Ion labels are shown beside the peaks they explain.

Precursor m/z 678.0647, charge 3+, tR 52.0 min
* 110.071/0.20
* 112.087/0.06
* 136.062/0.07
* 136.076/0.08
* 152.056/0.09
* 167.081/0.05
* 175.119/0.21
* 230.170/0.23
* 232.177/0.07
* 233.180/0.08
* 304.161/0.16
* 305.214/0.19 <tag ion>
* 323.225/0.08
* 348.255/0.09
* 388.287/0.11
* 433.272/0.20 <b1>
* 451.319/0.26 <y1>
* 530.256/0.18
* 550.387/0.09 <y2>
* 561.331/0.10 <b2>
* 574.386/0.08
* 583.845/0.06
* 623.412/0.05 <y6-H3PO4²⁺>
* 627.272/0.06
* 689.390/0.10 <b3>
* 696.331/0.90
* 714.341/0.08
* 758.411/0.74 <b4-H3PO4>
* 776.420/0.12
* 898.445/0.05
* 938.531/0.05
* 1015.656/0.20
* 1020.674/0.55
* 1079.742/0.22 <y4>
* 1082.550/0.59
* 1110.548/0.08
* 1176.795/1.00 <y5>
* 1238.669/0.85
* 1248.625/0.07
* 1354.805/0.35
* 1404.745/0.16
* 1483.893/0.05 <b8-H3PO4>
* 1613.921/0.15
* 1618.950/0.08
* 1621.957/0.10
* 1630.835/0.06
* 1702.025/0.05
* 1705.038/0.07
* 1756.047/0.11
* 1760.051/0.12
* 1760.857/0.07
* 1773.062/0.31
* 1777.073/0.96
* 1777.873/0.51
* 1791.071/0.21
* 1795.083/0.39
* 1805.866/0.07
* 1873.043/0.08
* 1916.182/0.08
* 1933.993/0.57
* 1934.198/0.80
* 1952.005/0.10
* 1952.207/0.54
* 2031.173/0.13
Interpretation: [TMTpro]-QQQS[Phospho]PPK[TMTpro]VK[TMTpro]
How sure: firm
Modified residues: a TMTpro tag on the N-terminus, phosphorylation on S4, a TMTpro tag on K7 and a TMTpro tag on K9
Elemental formula: C69[13C]21H154N17[15N]6O26P
Precursor error: +1.1 ppm
Cleavages seen: 7 of 8
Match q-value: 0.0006

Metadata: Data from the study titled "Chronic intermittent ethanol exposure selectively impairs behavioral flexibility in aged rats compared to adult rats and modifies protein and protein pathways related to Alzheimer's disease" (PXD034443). Species of origin: Rattus norvegicus. The sample: material: hippocampus; time: aged (70 weeks old at start); extract: phosphopeptide enrichment; tmt mix: ethanol gavage and water gavage rats; fraction: 4. The sample was digested using trypsin. Recorded on Q Exactive HF.